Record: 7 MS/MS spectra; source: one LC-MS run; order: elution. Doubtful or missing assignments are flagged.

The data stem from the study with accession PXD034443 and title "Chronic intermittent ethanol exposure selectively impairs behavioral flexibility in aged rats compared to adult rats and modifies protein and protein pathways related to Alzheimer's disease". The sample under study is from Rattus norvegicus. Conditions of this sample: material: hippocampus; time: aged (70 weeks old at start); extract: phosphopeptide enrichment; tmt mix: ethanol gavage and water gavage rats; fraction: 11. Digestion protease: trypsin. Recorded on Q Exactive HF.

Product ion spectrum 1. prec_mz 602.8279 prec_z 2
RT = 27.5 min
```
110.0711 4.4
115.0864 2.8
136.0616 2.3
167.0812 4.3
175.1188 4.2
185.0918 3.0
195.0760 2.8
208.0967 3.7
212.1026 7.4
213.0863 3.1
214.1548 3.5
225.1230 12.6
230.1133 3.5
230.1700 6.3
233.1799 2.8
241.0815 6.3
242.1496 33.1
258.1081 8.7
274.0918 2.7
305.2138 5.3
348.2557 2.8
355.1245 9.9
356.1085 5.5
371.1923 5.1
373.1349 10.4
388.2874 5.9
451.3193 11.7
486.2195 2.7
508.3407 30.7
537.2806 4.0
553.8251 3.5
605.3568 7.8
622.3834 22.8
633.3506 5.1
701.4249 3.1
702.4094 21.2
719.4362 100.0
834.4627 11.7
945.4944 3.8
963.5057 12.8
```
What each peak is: 719.44: y4, 242.15: b2, 508.34: y2, 622.38: y3, 702.41: y4-NH3, 963.51: y6, 225.12: b2-NH3, 451.32: y1, 834.46: y5, 373.13: internal-QED, 355.12: internal-QED-H2O, 258.11: internal-QE, 605.36: y3-NH3, 212.10: internal-PN, 305.21: tag ion, 371.19: b3, 537.28: y7-H2O^2, 945.49: y6-H2O, 230.11: internal-QE-CO, 214.15: a2, 213.09: internal-DP, 701.42: y4-H2O, 185.09: internal-DP-CO, 486.22: b4
Sequences that fit:
- IQEDPNGK(tmtpro) (near certain, 99%)
Mods: a TMTpro tag on K8
Elemental formula: C45[13C]7H86N12[15N]2O18
Bond coverage: 6 of 7
Stretches of unproven order: I1-Q2

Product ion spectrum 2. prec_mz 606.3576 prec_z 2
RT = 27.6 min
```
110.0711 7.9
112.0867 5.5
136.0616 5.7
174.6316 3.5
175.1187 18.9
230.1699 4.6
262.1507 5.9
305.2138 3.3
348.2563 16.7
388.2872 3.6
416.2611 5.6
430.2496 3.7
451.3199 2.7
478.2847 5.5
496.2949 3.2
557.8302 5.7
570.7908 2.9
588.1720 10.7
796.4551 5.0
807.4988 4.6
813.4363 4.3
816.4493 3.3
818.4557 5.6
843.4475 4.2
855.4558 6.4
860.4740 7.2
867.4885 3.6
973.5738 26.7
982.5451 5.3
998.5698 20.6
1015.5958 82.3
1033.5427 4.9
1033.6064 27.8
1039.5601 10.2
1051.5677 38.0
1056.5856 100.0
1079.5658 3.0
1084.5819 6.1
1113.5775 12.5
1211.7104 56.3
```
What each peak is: 1211.71: prec, 175.12: y1, 416.26: y4, 112.09: immonium R-NH3, 796.46: b4, 867.49: b5, 305.21: tag ion
Sequences that fit:
- K(tmtpro)YAEAVAR (toss-up, 50%)
- (tmtpro)-KYAEAVAR (long shot, 5%)

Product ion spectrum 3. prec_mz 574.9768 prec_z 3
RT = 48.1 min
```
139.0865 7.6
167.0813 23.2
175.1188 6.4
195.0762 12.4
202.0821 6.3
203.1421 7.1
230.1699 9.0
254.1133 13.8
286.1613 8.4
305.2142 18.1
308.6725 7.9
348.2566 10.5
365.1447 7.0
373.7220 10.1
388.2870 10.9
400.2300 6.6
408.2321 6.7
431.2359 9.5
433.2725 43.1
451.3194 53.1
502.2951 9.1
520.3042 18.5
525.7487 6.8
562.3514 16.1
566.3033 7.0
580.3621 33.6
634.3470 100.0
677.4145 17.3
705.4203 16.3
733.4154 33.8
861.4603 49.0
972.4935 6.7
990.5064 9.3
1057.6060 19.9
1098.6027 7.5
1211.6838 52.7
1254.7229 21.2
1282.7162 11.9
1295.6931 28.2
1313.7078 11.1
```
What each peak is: 634.35: b3, 451.32: y1, 861.46: y5, 433.27: b1, 733.42: b4, 580.36: y2, 167.08: internal-S(-h2o)P, 520.30: b2, 305.21: tag ion, 677.41: y3, 705.42: a4, 562.35: y2-H2O, 373.72: y4^2, 431.24: y5^2, 990.51: y6, 502.30: b2-H2O, 139.09: internal-S(-h2o)P-CO, 972.49: y6-H2O, 202.08: internal-SN
Sequences that fit:
- (tmtpro)-QSNVEDS(-h2o)PEK(tmtpro) (very likely, 85%)
Mods: a TMTpro tag on the N-terminus, dehydration on S7 and a TMTpro tag on K10
Elemental formula: C61[13C]14H121N15[15N]4O26
Bond coverage: 9 of 9
Stretches of unproven order: none

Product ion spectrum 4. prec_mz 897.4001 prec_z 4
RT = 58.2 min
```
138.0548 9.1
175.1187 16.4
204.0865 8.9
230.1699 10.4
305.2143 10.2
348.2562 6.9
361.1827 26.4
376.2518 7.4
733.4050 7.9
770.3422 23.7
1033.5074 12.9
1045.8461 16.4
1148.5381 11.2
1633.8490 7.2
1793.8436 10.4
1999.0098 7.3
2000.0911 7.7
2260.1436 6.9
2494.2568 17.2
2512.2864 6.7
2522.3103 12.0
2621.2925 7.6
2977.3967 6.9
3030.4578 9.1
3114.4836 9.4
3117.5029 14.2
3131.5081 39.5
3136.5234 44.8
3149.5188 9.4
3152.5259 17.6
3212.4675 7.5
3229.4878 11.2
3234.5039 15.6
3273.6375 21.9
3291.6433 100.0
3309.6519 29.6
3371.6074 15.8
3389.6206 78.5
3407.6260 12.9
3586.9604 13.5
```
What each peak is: 361.18: y3, 770.34: y8-H3PO4, 175.12: y1, 1033.51: b7, 1148.54: b8, 305.21: tag ion, 733.41: b4, 2621.29: b15-H3PO4, 376.25: b1, 348.26: a1
Sequences that fit:
- (tmtpro)-AVEEQGDDQDS(ph)EK(tmtpro)S(ph)K(tmtpro)PAGS(ph)DGER (very likely, 85%)
Mods: a TMTpro tag on the N-terminus, phosphorylation on S11, a TMTpro tag on K13, phosphorylation on S14, a TMTpro tag on K15 and phosphorylation on S19
Elemental formula: C119[13C]21H230N33[15N]6O63P3
Bond coverage: 6 of 22
Stretches of unproven order: V2-E4, Q5-D7, Q9-D20, G21-E22

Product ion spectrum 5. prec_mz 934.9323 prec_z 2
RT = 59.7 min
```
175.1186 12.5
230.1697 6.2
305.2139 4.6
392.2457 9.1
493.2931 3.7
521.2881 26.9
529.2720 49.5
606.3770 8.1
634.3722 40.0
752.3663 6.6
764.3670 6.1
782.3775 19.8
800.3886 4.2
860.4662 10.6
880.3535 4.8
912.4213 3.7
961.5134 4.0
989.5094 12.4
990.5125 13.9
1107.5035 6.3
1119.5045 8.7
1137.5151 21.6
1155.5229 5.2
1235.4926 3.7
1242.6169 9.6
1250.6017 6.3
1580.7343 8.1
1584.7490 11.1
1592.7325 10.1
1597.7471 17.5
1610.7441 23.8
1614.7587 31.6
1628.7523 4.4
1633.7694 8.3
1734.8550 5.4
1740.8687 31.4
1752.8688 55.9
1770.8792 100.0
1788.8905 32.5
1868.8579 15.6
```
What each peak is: 529.27: y4, 634.37: b3, 521.29: b2, 1137.52: y10-H3PO4, 782.38: y7-H3PO4, 1868.86: prec, 990.51: b6 iso1, 175.12: y1, 989.51: b6, 860.47: b5, 1242.62: b9-H3PO4, 392.25: b1, 606.38: a3, 1250.60: y11-H3PO4, 880.35: y7, 305.21: tag ion, 961.51: a6, 493.29: a2, 1235.49: y10
Sequences that fit:
- (tmtpro)-SELPEEPSS(ph)PQER (very likely, 95%)
- (tmtpro)-SELPEEPS(ph)SPQER (long shot, 5%)
Mods: a TMTpro tag on the N-terminus and phosphorylation on S9
Elemental formula: C69[13C]7H123N18[15N]2O32P
Bond coverage: 7 of 12
Stretches of unproven order: P4-E5, P7-S9, P10-E12

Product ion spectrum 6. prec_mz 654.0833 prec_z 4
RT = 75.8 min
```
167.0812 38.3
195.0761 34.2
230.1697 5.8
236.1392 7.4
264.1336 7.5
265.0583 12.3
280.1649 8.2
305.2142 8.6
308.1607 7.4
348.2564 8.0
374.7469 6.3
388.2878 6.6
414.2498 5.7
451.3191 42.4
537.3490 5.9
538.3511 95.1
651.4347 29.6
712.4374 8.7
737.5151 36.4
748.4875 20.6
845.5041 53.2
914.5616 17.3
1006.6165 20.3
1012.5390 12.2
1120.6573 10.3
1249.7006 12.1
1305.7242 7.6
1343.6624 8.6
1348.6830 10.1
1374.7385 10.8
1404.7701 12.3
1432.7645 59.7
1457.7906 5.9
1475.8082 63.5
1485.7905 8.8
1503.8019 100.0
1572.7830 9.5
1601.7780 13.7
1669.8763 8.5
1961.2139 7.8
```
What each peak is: 1503.80: b10-H3PO4, 538.35: y2, 1432.76: b9-H3PO4, 451.32: y1, 737.52: b1, 651.43: y3, 748.49: y4, 1006.62: b4, 914.56: y6-H3PO4, 1601.78: b10, 265.06: internal-PS(ph), 1012.54: y6, 1249.70: b6, 1120.66: b5, 305.21: tag ion, 374.75: y4^2
Sequences that fit:
- (tmtpro)-K(tmtpro)PGN(deam)NEGS(ph)GAPS(ph)PLSK(tmtpro) (very likely, 85%)
Mods: a TMTpro tag on the N-terminus, a TMTpro tag on K1, deamidation on N4, phosphorylation on S8, phosphorylation on S12 and a TMTpro tag on K16
Elemental formula: C88[13C]21H182N22[15N]6O40P2
Bond coverage: 9 of 15
Stretches of unproven order: P2-N4, G7-A10, P11-S12

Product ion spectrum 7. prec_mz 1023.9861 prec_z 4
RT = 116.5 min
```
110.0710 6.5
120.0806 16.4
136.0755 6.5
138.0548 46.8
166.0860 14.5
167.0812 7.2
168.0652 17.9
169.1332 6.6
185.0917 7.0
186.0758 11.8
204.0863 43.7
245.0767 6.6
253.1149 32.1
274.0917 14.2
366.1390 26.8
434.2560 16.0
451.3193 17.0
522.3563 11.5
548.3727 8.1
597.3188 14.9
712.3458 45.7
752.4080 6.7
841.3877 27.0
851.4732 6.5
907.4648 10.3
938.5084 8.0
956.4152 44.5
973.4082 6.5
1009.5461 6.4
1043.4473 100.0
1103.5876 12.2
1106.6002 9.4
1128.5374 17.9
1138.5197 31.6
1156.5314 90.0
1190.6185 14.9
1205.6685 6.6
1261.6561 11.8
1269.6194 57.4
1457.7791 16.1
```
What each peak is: 1043.45: b6, 1156.53: b7, 1269.62: b8, 712.35: b3, 956.42: b5, 253.11: y2, 1138.52: b7-H2O, 841.39: b4, 1128.54: a7, 120.08: immonium F, 1457.78: y14, 434.26: b1, 1190.62: y11, 597.32: b2, 166.09: y1, 1103.59: y10, 1261.66: y12, 907.46: y8, 167.08: internal-PS-H2O, 185.09: internal-PS, 245.08: internal-DE, 110.07: immonium H, 136.08: immonium Y
Sequences that fit:
- (tmtpro)-EYDEDSLIPSS(ph)PATETSDNISPVASPVHTGFLVSF (toss-up, 40%)
- (tmtpro)-EYDEDSLIPSSPATETSDNIS(ph)PVASPVHTGFLVSF (long shot, 25%)
- (tmtpro)-EYDEDSLIPS(ph)SPATETSDNISPVASPVHTGFLVSF (long shot, 5%)
- (tmtpro)-EYDEDSLIPSSPATETS(ph)DNISPVASPVHTGFLVSF (long shot, 5%)